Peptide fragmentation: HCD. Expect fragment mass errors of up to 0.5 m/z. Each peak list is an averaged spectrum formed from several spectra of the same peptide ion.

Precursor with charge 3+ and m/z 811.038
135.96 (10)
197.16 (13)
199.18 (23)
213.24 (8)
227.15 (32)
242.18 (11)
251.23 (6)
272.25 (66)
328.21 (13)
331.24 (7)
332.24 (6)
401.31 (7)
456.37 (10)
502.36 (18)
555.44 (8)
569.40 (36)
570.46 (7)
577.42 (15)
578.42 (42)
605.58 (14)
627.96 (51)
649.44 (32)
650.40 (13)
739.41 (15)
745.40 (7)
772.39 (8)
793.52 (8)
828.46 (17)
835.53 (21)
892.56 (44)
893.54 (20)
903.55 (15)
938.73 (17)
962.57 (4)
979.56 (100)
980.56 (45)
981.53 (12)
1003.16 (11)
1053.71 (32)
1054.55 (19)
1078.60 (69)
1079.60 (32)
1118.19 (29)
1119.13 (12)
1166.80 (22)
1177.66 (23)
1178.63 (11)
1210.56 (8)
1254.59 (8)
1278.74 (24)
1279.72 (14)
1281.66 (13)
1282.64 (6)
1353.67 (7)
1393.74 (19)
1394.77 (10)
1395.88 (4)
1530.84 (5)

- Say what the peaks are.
  272.25  y2+
401.31  y3+
502.36  y4+
649.44  y5+
835.53  y6+
892.56  y7+
979.56  y8+
1078.60  y9+
1177.66  y10+
1278.74  y11+
1393.74  y12+
1530.84  y13+
938.73  y16++
1003.16  y17++
1053.71  y18++
1118.19  y19++
1166.80  y20++
197.16  b2+
577.42  b10++
1254.59  b11+
627.96  b11++
1353.67  b12+
962.57  y8-NH3+
650.40  y5+ 13C
893.54  y7+ 13C
980.56  y8+ 13C
1079.60  y9+ 13C
1178.63  y10+ 13C
1279.72  y11+ 13C
1394.77  y12+ 13C

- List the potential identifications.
  VPETEANC[Carbamidomethyl]HDTVVSGWFTEPR
Confidence: 99%

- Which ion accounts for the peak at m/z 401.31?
  That peak, m/z 401.31, is y3+: the last 3 residues (EPR), charge 1+.

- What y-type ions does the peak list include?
  y2, y3, y4, y5, y6, y7, y8, y9, y10, y11, y12, y13, y16, y17, y18, y19 and y20.

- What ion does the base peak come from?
  The peak at m/z 979.56 is assigned to y8+, which represents the last 8 residues (SGWFTEPR), charge 1+.

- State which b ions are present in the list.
  b2, b10, b11 and b12.